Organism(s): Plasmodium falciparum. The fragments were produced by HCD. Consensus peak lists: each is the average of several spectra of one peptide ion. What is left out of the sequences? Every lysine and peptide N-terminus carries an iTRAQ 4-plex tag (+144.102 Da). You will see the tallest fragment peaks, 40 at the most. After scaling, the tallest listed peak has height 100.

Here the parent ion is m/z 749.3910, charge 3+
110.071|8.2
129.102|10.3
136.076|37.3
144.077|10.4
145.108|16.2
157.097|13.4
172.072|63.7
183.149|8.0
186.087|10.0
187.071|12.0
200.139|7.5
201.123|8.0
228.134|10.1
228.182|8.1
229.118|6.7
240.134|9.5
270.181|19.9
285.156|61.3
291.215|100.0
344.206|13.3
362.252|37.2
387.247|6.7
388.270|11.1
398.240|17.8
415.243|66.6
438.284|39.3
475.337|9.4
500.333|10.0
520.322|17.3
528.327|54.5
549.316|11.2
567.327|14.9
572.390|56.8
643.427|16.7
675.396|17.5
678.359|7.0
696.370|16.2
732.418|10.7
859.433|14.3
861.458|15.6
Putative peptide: AQAIFGEANLDLYEEFK (prob. 0.99)
Modified residues: only the fixed ones
Explained intensity: 57%
Bonds covered: 11 of 16
Marked peaks:
291.215 → y1
415.243 → b3
528.327 → b4
438.284 → y2
136.076 → Imm-Y
675.396 → b5
696.370 → y4
145.108 → whole tag
861.458 → b7
567.327 → y3
859.433 → y5
344.206 → b2
187.071 → GE internal
549.316 → y3-H2O
732.418 → b6
228.134 → NL internal
500.333 → a4
186.087 → AN internal
201.123 → LD-CO internal
200.139 → NL-CO internal
678.359 → y4-H2O
387.247 → a3
229.118 → LD internal